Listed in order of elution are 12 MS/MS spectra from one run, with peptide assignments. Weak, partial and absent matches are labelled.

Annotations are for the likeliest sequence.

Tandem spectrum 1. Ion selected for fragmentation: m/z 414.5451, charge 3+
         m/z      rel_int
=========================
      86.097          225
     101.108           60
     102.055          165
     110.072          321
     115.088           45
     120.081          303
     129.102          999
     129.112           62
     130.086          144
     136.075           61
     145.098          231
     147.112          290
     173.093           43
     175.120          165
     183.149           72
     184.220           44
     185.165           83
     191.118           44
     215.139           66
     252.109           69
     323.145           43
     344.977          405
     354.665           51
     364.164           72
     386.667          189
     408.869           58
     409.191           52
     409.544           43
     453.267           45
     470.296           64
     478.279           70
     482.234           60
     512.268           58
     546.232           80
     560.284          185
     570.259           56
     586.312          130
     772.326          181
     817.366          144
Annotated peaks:
y1 +K: 147.112
y4 +DM(+15.99)H: 546.232
y6 +PE: 772.326
y6++: 386.667
b4: 470.296
y1-H2O: 129.102
y1-NH3: 130.086
y4-CH4SO: 482.234
y6-CH4SO++: 354.665
b4-NH3: 453.267
a1: 101.108
p-NH3+++: 408.869
imm L/I: 86.097
imm E: 102.055
imm H: 110.072
Sequence: KVLEPEDM(+15.99)HK
Reliability: 90%

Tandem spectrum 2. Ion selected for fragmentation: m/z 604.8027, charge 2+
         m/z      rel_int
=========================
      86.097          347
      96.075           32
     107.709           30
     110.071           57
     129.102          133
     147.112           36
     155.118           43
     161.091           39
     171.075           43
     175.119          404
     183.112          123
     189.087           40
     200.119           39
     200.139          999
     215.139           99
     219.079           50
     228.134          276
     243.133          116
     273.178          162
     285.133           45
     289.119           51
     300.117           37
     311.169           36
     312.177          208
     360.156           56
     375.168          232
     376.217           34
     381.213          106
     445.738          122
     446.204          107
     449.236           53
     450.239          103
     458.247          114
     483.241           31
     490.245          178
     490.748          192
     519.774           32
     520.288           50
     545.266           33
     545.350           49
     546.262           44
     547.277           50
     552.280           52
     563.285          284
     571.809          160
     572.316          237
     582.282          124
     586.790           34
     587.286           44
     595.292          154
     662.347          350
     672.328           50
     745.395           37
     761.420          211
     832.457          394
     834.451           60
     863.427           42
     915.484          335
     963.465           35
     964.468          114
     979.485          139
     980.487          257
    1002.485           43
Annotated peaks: no ion series assigned
Sequence: no confident match
Several fragments fit a peptide of similar m/z: NIM(+15.99)AVVNHHR, 2+, precursor 603.81. Ions: y1 175.119, b2 228.134, y2 312.177, b3 375.168, b4 446.204, y3 449.236, y5 662.347, y6 761.420, y7 832.457, y8 979.485

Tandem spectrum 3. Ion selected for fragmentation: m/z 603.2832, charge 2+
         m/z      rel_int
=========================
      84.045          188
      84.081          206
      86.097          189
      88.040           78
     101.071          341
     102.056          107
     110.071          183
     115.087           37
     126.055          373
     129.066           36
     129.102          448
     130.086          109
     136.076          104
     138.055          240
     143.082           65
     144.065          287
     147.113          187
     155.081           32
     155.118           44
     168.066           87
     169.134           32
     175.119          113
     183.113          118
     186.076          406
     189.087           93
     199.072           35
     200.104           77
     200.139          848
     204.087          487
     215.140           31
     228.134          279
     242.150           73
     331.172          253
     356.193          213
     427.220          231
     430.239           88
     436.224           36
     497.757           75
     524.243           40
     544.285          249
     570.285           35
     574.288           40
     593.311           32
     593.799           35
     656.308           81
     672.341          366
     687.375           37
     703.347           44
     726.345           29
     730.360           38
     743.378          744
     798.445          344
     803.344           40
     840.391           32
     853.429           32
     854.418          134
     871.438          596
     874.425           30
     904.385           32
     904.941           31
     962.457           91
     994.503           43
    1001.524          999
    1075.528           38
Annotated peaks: no ion series assigned
Sequence: no peptide assigned

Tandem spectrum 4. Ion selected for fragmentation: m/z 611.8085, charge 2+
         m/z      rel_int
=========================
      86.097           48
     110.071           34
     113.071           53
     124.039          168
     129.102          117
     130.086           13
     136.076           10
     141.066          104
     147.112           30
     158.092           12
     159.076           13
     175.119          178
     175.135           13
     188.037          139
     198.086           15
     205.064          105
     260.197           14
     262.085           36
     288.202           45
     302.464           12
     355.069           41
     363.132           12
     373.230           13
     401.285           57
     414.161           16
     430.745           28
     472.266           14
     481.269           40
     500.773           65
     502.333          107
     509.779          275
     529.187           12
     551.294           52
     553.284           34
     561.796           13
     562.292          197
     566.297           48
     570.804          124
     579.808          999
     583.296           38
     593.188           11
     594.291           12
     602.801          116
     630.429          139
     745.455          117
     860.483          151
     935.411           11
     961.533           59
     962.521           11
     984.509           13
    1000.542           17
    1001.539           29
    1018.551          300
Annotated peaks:
y1 +R: 175.119
y2 +I: 288.202
y3 +L: 401.285
y4 +T: 502.333
y5 +K: 630.429
y6 +D: 745.455
y6++: 373.230
y7 +D: 860.483
y7++: 430.745
y8 +T: 961.533
y8++: 481.269
y9 +G: 1018.551
y9++: 509.779
y10++ +M(+15.99): 583.296
b2 +GM(+15.99): 205.064
b3 +G: 262.085
b4 +T: 363.132
b6 +DD: 593.188
b9 +KTL: 935.411
y1-NH3: 158.092
y8-H2O++: 472.266
y9-H2O: 1000.542
y9-H2O++: 500.773
y10-CH4SO++: 551.294
b2-CH4SO: 141.066
b3-CH4SO: 198.086
b5-CH4SO: 414.161
b6-CH4SO: 529.187
p-CH4SO++: 579.808
p-H2O++: 602.801
internal GT: 159.076
imm L/I: 86.097
Sequence: GM(+15.99)GTDDKTLIR
Reliability: 99%
Organism: Nasonia vitripennis

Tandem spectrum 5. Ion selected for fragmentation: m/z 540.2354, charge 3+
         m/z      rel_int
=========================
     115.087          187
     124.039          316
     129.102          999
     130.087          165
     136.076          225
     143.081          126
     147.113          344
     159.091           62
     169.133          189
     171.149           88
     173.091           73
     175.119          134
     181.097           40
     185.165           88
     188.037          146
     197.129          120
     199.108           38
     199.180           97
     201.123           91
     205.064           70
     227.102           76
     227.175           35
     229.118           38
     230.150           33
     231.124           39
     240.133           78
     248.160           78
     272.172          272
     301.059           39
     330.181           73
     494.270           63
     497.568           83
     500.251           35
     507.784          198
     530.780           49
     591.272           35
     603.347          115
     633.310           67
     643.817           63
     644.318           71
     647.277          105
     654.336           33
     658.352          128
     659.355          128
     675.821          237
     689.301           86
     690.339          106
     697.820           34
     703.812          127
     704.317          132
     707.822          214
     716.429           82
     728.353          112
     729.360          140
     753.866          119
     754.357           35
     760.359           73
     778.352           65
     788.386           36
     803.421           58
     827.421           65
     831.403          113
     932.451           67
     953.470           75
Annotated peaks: no ion series assigned
Sequence: no confident match

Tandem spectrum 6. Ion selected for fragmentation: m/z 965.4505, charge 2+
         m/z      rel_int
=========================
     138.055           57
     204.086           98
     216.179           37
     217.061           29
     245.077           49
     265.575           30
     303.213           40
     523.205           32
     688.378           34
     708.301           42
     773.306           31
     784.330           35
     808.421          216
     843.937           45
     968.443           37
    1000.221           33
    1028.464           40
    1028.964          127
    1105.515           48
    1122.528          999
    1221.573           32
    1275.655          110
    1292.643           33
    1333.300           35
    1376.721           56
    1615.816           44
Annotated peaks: no ion series assigned
Sequence: unidentified

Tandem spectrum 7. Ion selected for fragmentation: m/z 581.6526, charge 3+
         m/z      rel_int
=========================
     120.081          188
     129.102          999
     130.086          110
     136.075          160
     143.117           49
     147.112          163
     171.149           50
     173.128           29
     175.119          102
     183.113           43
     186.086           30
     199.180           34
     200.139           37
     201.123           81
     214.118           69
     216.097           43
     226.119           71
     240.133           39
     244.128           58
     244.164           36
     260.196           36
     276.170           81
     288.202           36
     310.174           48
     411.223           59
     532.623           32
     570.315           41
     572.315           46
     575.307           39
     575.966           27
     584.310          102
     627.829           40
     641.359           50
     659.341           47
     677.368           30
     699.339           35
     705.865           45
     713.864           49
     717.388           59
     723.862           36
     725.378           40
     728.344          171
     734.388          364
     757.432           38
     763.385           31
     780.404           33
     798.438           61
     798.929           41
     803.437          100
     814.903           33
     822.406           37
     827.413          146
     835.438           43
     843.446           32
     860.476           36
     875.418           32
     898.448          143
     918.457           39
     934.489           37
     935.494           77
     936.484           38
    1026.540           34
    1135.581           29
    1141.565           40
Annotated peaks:
y1 +K: 147.112
y2 +Y: 310.174
y3 +T: 411.223
y6 +STE: 728.344
y7 +V: 827.413
y8 +A: 898.448
y9 +K: 1026.540
y10 +D: 1141.565
y11++ +L: 627.829
y12++ +V: 677.368
y13++ +G: 705.865
y14++ +G: 734.388
y15++ +K: 798.438
y15+++: 532.623
b2 +FK: 276.170
b7: 717.388
y1-H2O: 129.102
y1-NH3: 130.086
y14-H2O++: 725.378
p-NH3+++: 575.966
internal KA: 200.139
internal GGV: 214.118
internal DK: 244.128
imm F: 120.081
imm Y: 136.075
Sequence: FKGGVLDKAVSTETYK
Reliability: 90%
Organism: Nasonia vitripennis

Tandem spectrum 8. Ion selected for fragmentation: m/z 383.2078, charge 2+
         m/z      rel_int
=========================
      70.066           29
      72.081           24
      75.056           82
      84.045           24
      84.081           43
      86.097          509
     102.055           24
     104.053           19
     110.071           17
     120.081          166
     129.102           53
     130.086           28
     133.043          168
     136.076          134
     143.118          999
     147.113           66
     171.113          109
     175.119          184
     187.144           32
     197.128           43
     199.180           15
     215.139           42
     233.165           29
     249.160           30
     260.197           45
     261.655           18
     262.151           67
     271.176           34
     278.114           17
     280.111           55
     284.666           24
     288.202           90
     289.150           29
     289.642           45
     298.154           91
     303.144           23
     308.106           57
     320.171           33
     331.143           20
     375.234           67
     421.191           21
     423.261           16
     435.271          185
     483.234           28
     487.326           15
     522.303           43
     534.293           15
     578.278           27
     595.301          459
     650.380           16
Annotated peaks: no ion series assigned
Sequence: unassigned

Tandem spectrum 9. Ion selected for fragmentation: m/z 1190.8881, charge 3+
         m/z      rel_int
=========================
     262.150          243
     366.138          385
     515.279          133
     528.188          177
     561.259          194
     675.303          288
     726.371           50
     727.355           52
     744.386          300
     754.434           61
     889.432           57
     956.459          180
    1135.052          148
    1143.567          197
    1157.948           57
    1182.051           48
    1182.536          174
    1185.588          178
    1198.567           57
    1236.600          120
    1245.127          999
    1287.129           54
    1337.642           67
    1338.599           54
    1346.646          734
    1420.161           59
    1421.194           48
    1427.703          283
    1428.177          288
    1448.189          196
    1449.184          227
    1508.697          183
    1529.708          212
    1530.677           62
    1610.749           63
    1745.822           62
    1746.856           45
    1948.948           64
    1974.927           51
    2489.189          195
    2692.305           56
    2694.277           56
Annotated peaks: no ion series assigned
Sequence: unknown

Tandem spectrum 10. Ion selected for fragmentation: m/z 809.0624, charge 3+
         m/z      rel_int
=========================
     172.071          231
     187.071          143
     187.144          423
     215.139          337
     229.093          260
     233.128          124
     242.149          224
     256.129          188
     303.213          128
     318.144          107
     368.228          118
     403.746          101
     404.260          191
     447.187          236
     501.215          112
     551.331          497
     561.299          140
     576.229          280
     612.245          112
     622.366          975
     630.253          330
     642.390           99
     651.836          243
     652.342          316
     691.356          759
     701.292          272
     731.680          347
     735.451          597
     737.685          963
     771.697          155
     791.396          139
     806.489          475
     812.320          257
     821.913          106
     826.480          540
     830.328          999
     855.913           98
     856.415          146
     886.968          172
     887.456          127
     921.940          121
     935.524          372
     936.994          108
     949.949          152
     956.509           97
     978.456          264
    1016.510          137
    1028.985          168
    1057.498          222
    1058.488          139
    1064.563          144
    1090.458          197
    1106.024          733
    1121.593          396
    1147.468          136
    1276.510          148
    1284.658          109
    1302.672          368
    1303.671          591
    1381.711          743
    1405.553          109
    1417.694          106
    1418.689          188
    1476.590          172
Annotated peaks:
y2 +RK: 303.213
y3 +T: 404.260
y4 +F: 551.331
y5 +A: 622.366
y6 +L: 735.451
y6++: 368.228
y7 +A: 806.489
y7++: 403.746
y8 +E: 935.524
y9 +E: 1064.563
y10 +G: 1121.593
y10++: 561.299
y11 +Y: 1284.658
y12 +P: 1381.711
y12++: 691.356
y14++ +AE: 791.396
y15++ +E: 855.913
y17++ +GM: 949.949
y18++ +G: 978.456
y19++ +T: 1028.985
y20++ +G: 1057.498
y21++ +P: 1106.024
y21+++: 737.685
b2 +IT: 215.139
a2: 187.144
internal GE: 187.071
internal TPG: 256.129
internal PYG: 318.144
internal EPYG: 447.187
internal PGTGGM: 501.215
internal PYGEE: 576.229
y15++ isotope: 856.415
Sequence: ITPGTGGMEAEPYGEEALAFTRK
Reliability: 99%

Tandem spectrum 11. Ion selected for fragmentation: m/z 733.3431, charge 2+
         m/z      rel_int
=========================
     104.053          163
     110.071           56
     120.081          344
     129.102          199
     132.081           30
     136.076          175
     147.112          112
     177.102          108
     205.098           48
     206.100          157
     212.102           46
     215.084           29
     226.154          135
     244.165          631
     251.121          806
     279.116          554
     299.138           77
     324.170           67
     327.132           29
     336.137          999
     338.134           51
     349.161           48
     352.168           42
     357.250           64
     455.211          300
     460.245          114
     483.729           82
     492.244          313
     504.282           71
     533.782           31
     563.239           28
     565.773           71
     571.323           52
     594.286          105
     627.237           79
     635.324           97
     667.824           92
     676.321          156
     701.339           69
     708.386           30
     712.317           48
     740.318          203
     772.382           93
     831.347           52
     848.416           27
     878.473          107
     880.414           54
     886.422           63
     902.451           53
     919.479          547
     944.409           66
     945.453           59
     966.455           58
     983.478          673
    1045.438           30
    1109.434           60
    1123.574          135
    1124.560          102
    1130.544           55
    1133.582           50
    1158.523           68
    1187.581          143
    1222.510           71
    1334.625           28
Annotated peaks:
y1 +K: 147.112
y2 +P: 244.165
y3 +L: 357.250
y4 +M(+15.99): 504.282
y5 +M: 635.324
y6 +H: 772.382
y7 +N: 886.422
y8 +P: 983.478
y8++: 492.244
y9 +F: 1130.544
y9++: 565.773
y10 +G: 1187.581
y10++: 594.286
y11 +F: 1334.625
y11++: 667.824
b2 +MF: 279.116
b3 +G: 336.137
b7: 831.347
b9 +MM(+15.99): 1109.434
b10 +L: 1222.510
y1-H2O: 129.102
y2-H2O: 226.154
y5-CH4SO: 571.323
y6-CH4SO: 708.386
y8-CH4SO: 919.479
y8-NH3: 966.455
y8-CH4SO++: 460.245
y8-NH3++: 483.729
y10-CH4SO: 1123.574
b9-CH4SO: 1045.438
b10-CH4SO: 1158.523
a2: 251.121
p-CH4SO++: 701.339
internal FG-CO: 177.102
internal FG: 205.098
internal PN: 212.102
internal PNH: 349.161
internal FGF: 352.168
internal PNHMM(+15.99): 627.237
internal PNHMM(+15.99)L: 740.318
imm M: 104.053
imm H: 110.071
imm F: 120.081
Sequence: MFGFPNHMM(+15.99)LPK
Reliability: 95%

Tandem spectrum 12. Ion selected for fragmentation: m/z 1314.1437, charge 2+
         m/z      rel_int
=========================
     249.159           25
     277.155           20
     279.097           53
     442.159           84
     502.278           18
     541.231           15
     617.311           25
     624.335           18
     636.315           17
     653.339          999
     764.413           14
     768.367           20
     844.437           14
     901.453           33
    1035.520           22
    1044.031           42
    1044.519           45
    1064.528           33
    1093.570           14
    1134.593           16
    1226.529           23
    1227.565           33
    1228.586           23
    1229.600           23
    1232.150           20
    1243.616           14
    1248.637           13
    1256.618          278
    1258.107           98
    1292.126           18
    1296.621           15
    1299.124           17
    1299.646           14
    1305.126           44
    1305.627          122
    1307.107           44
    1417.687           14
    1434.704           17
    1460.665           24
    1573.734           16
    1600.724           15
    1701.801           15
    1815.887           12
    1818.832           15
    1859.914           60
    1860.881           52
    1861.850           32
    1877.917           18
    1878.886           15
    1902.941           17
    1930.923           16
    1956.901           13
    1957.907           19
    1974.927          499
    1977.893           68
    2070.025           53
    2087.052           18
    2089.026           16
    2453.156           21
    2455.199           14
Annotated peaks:
y5: 653.339
y6 +D: 768.367
y16: 1902.941
y18 +PS: 2087.052
y18++: 1044.031
y19++ +V: 1093.570
y21++ +YY: 1256.618
b2 +DY: 279.097
b3 +Y: 442.159
b4 +V: 541.231
b16: 1859.914
b17 +D: 1974.927
b21: 2453.156
y5-NH3: 636.315
y12-NH3: 1460.665
y13-NH3: 1573.734
y14-NH3: 1701.801
y18-NH3: 2070.025
y18-NH3++: 1035.520
b17-H2O: 1956.901
b17-NH3: 1957.907
p-H2O++: 1305.126
p-NH3++: 1305.627
Sequence: DYYVPSALQLFSTSMRDPAFYR
Reliability: 90%

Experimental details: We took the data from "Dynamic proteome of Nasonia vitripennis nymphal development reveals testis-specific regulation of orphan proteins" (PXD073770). Sample organism: Nasonia vitripennis. The proteins underwent trypsin digestion. Note that the instrument was Q Exactive HF.